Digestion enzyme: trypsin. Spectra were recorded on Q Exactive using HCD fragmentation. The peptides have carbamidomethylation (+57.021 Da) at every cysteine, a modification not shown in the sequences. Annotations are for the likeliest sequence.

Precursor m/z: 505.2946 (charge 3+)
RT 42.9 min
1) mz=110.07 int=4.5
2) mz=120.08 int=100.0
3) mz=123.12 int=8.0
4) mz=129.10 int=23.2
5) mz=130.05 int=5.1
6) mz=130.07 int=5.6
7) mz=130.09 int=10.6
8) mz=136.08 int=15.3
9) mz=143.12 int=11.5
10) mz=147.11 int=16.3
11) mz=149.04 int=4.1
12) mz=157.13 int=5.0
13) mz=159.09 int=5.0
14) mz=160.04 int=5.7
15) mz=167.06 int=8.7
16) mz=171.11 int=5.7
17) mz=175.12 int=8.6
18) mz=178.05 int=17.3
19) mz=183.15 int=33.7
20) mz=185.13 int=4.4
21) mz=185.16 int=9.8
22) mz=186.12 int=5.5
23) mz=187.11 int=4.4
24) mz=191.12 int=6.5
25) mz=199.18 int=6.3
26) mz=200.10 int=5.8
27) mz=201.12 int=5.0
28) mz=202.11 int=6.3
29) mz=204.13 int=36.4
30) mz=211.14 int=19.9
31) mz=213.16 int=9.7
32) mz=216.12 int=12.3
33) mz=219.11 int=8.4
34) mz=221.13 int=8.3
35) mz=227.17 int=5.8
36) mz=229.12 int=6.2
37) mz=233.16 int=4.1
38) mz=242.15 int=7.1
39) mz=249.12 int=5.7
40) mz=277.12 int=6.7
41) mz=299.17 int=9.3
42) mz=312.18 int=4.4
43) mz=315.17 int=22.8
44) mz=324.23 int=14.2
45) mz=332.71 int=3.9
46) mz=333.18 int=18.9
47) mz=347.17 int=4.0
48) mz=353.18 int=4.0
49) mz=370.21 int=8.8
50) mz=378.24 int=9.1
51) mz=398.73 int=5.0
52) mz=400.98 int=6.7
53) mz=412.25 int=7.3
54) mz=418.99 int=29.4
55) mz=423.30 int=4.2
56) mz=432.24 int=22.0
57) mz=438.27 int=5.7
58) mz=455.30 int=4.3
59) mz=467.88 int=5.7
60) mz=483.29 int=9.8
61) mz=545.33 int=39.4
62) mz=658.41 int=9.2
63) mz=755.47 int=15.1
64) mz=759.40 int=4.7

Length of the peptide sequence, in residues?
Residue count: 14.

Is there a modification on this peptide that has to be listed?
No modifications to list.

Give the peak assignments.
y1 at 147.11 | y2 at 204.13 | y3 at 333.18 | y4 at 432.24 | y5 at 545.33 | y6 at 658.41 | y7 at 755.47 | y7(2+) at 378.24 | b2 at 171.11 | b4 at 412.25 | b5 at 483.29 | b7 at 759.40 | y1-H2O at 129.10 | y1-NH3 at 130.09 | y2-H2O at 186.12 | y2-NH3 at 187.11 | y3-H2O at 315.17 | a2 at 143.12 | a5 at 455.30 | internal-PI-CO at 183.15 | internal-LV-CO at 185.16 | internal-AF-CO at 191.12 | internal-IL-CO at 199.18 | internal-QA at 200.10 | internal-VE-CO at 201.12 | internal-PI at 211.14 | internal-LV at 213.16 | internal-AF at 219.11 | internal-IL at 227.17 | internal-VE at 229.12 | internal-IQ at 242.15 | internal-FE-CO at 249.12 | internal-FE at 277.12 | internal-GIQ at 299.17 | internal-PIL at 324.23 | internal-QAF at 347.17 | internal-GIQA at 370.21 | internal-PILV at 423.30 | immonium F at 120.08

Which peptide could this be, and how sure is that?
LGIQAFEPILVEGK
Confidence: 0.99

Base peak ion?
m/z 120.08 is labelled immonium F, which refers to the immonium ion of phenylalanine.

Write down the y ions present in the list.
y1, y2, y3, y4, y5, y6 and y7.

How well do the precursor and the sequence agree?
Theory gives m/z 505.2923; the error is then +4.5 ppm.